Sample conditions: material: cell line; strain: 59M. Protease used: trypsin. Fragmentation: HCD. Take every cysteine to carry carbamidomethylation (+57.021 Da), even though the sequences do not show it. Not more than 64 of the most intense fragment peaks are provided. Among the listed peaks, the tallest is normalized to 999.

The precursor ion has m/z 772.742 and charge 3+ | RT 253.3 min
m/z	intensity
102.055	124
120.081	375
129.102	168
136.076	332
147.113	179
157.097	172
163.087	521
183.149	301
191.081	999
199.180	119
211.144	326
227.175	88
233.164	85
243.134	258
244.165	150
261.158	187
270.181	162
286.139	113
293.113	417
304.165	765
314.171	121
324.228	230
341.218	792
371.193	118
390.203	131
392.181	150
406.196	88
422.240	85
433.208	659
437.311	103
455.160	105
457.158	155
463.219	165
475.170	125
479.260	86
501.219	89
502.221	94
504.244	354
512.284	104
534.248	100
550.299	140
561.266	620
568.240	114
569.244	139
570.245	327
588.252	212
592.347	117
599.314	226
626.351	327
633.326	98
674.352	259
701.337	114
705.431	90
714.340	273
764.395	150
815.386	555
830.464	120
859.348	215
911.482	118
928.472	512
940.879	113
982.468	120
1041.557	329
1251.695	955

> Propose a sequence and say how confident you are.
  (carb)-FLEAGIYEVPIIITDSGNPPK - 99%

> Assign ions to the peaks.
102.055 [immonium E], 120.081 [immonium F], 129.102 [y1-18], 136.076 [immonium Y], 147.113 [y1], 163.087 [a1], 183.149 [internal PI-28], 191.081 [b1], 199.180 [internal II-28], 211.144 [internal PI], 227.175 [internal II], 243.134 [internal LE], 244.165 [y2], 293.113 [internal YE], 304.165 [b2], 314.171 [internal LEA], 324.228 [internal PII], 341.218 [y3], 371.193 [internal LEAG], 392.181 [internal YEV], 406.196 [internal IYE], 433.208 [b3], 437.311 [internal PIII], 463.219 [internal GIYE], 504.244 [b4], 512.284 [y5], 561.266 [b5], 599.314 [y6], 626.351 [y12^2+], 674.352 [b6], 714.340 [y7], 815.386 [y8], 928.472 [y9], 1041.557 [y10], 1251.695 [y12]

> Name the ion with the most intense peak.
What appears at m/z 191.081 is b1, namely the first residue (F), charge 1+.

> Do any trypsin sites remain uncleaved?
No, none.

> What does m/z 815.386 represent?
What appears at m/z 815.386 is y8, namely the last 8 residues (TDSGNPPK), charge 1+.

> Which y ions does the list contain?
y1, y2, y3, y5, y6, y7, y8, y9, y10 and y12.